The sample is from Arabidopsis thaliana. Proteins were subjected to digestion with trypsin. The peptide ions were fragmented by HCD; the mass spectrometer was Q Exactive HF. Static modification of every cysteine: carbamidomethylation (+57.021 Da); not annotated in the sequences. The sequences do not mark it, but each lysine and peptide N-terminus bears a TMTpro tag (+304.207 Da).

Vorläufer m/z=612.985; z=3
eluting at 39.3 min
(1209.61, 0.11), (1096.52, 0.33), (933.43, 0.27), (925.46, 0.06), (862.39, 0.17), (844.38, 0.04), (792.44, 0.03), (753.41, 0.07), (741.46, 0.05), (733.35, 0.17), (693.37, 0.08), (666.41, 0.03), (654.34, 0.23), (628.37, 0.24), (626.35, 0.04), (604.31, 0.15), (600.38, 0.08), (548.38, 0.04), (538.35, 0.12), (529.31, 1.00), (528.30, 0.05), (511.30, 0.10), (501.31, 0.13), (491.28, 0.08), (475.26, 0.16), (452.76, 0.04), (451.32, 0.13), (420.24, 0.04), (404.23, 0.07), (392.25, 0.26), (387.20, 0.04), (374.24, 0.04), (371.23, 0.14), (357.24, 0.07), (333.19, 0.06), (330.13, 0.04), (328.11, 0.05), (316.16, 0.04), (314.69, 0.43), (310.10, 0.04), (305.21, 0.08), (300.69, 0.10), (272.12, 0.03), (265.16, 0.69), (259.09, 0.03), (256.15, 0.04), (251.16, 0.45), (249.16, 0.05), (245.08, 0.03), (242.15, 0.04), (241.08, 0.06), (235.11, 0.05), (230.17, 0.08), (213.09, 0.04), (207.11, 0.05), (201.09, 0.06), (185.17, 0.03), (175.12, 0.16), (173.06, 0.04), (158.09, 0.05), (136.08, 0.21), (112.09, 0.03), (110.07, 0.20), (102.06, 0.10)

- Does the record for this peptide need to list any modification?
  No, there is none to report.

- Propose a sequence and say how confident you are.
  SHVIYAEEEAAGTR, probability 0.99

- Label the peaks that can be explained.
  E immonium (102.06), H immonium (110.07), R-17 immonium (112.09), Y immonium (136.08), y1-17 (158.09), y1 (175.12), int. AE (201.09), int. YA-28 (207.11), int. YA (235.11), int. EE-18 (241.08), b2-18^2+ (256.15), int. EE (259.09), b2^2+ (265.16), int. EAA (272.12), tag ion (305.21), b3^2+ (314.69), y3-17 (316.16), int. AEE (330.13), y3 (333.19), b4^2+ (371.23), y4-17 (387.20), b1 (392.25), y4 (404.23), b5^2+ (452.76), y5 (475.26), a2 (501.31), b2-18 (511.30), b2 (529.31), a3 (600.38), y6 (604.31), b3 (628.37), y7 (733.35), b4 (741.46), y8-18 (844.38), y8 (862.39), y9 (933.43)

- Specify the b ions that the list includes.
  b1, b2, b3, b4 and b5.

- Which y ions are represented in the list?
  y1, y3, y4, y5, y6, y7, y8 and y9.

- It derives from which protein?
  Acetyl-CoA carboxylase 1 (ACC1, Q38970), residues 647 to 660 (shared; other genes: 3).